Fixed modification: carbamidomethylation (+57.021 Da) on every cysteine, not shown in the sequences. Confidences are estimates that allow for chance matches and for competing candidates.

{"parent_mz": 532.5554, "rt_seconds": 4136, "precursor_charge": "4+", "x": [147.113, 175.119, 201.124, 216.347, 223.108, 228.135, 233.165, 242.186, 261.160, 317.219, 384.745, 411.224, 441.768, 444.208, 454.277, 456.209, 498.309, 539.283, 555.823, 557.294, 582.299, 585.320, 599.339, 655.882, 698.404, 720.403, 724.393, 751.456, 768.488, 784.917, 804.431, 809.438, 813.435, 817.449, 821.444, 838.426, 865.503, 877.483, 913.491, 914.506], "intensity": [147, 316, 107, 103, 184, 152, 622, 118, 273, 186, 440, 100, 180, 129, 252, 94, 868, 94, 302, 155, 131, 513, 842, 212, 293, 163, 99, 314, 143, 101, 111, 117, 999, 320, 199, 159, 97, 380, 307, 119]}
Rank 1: IFIKGEEISDLNPVQLRR, probability 0.99
Modifications: none; Precursor mass error: +3.6 ppm; Matched intensity: 74%; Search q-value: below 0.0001; Neutral mass: 2126.192 Da
Labelled peaks: 175.12 = y1, 201.12 = internal IS, 228.14 = internal LN, 233.17 = a2, 242.19 = internal IK, 261.16 = b2, 384.75 = y6(2+), 441.77 = y7(2+), 444.21 = internal KGEE, 498.31 = y8(2+), 555.82 = y9(2+), 585.32 = y15(3+), 599.34 = y10(2+), 655.88 = y11(2+), 720.40 = y12(2+), 751.46 = y6-17, 768.49 = y6, 784.92 = y13(2+), 804.43 = y14-18(2+), 813.44 = y14(2+), 817.45 = b7, 865.50 = y7-17, 877.48 = y15(2+)

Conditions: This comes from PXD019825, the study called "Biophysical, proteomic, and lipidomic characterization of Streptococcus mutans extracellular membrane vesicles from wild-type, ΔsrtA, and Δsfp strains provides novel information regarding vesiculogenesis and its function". Sample species: Streptococcus mutans serotype C. Experimental condition: material: cytoplasmic membrane; medium: Terleckyj defined medium; genotype: srtA deletion. Protease: trypsin. Measurements were performed with Q Exactive HF as the instrument.